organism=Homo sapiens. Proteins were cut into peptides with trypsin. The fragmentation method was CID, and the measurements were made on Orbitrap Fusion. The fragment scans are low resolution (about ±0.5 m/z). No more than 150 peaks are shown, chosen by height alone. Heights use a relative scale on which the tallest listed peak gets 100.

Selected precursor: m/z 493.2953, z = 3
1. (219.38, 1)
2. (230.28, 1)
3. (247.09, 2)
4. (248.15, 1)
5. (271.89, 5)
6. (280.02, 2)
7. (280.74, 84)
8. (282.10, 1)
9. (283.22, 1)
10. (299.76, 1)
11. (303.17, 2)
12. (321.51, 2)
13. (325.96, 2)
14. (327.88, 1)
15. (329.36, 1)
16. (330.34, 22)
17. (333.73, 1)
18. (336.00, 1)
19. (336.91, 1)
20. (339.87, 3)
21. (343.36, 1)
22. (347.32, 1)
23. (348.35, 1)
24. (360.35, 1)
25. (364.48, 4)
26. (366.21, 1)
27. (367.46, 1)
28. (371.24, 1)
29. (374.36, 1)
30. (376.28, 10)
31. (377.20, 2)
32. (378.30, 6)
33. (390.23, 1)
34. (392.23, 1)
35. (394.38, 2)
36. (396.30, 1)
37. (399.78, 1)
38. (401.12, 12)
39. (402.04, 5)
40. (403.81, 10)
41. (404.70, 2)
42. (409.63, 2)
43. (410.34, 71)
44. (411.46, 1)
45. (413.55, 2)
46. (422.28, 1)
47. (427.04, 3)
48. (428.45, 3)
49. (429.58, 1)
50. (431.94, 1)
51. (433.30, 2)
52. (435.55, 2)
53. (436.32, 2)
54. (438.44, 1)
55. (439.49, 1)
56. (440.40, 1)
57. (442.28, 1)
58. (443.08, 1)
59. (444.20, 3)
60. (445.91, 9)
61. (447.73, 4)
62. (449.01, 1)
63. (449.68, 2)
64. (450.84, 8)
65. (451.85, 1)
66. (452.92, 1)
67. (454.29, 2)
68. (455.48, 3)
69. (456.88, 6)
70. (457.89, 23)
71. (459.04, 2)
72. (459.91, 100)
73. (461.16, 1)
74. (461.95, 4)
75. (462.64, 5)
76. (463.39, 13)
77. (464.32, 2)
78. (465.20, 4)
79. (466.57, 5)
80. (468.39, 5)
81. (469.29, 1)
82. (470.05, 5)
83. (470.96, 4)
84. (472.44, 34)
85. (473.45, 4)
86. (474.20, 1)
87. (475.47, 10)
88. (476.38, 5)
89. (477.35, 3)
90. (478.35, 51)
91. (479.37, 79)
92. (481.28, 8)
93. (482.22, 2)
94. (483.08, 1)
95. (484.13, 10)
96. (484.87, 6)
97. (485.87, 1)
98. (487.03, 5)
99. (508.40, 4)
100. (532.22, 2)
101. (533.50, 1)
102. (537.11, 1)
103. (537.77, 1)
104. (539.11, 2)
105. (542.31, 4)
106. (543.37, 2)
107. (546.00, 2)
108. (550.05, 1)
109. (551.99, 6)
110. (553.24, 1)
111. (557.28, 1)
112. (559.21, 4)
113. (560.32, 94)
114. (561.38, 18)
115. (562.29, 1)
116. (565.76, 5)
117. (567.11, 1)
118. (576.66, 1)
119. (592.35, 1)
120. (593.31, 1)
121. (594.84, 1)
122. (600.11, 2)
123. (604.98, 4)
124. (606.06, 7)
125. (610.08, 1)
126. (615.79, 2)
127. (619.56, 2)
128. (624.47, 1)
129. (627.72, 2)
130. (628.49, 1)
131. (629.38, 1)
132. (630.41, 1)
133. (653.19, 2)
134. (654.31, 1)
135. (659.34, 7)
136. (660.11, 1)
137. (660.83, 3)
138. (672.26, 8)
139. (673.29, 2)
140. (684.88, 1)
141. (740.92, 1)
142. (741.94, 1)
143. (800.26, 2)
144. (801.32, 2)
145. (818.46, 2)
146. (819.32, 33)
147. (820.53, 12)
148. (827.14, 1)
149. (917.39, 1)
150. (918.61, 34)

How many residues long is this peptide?
Its length is 9 residues.

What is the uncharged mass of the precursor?
In daltons, 1476.864, from (m/z − 1.00728) × 3.

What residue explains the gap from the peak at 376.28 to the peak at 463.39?
The distance between the peaks is 87.11, which fits the residue mass of serine (S), 87.03.

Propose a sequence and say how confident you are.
{"(+229.16)-VETLM(+15.99)VPSK(+229.16)": "99%"}

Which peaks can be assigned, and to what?
376.28 y1; 463.39 y2; 560.32 y3; 280.74 y3²⁺; 659.34 y4; 330.34 y4²⁺; 403.81 y5²⁺; 559.21 b3; 672.26 b4; 819.32 b5; 410.34 b5²⁺; 918.61 b6; 459.91 b6²⁺; 401.12 b5-H2O²⁺; 377.20 y1 isotope; 464.32 y2 isotope; 561.38 y3 isotope; 673.29 b4 isotope

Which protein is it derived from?
Kinectin (KTN1, Q86UP2), residues 181 to 189.

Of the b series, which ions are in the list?
b3, b4, b5 and b6.

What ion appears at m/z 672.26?
The ion b4 accounts for m/z 672.26: the first 4 residues (VETL), charge 1+.

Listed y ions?
y1, y2, y3, y4 and y5.